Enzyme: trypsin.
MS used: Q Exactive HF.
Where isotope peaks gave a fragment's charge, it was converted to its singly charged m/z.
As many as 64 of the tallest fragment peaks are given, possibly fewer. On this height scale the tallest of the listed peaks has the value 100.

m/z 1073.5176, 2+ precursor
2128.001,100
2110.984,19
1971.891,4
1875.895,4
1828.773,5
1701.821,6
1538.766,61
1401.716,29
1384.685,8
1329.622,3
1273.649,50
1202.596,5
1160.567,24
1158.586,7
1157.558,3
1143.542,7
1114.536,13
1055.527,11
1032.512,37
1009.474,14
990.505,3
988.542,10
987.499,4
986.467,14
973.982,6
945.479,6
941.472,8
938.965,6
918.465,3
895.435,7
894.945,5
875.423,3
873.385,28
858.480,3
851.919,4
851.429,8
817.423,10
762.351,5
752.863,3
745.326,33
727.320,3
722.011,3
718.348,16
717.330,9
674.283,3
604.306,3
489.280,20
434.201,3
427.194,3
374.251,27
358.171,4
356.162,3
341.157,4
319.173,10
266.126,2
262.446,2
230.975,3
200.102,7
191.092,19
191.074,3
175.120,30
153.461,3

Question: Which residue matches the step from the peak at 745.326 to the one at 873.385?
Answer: Gap 128.059: glutamine (Q), residue mass 128.059.

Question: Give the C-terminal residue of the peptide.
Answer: R = arginine.

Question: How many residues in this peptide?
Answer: It has 20 residues.

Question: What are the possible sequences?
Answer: GAAASSYHQLQSQVNDDAKR
P(correct): 0.99

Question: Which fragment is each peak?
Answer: 175.120 = y1; 200.102 = b3; 266.126 = internal HQ; 358.171 = b5; 374.251 = y3; 427.194 = b6-18; 489.280 = y4; 604.306 = y5; 717.330 = a8; 718.348 = y6; 727.320 = b8-18; 745.326 = b8; 817.423 = y7; 851.429 = y14^2; 873.385 = b9; 894.945 = y15^2; 945.479 = y8; 973.982 = y17^2; 986.467 = b10; 1009.474 = y18^2; 1032.512 = y9; 1114.536 = b11; 1143.542 = y10-17; 1160.567 = y10; 1273.649 = y11; 1329.622 = b13; 1384.685 = y12-17; 1401.716 = y12; 1538.766 = y13; 1701.821 = y14; 1875.895 = y16; 1971.891 = b19

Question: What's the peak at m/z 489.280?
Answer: m/z 489.280 is labelled y4, which refers to the last 4 residues (DAKR), charge 1+.

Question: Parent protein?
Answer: ESAT-6-like protein (SRIMR7_10670, A0ABY3YXV3), residues 35 to 54.

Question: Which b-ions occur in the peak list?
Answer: b3, b5, b8, b9, b10, b11, b13 and b19.

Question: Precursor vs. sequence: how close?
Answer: Against the calculated m/z of 1073.5172, the error is +0.3 ppm.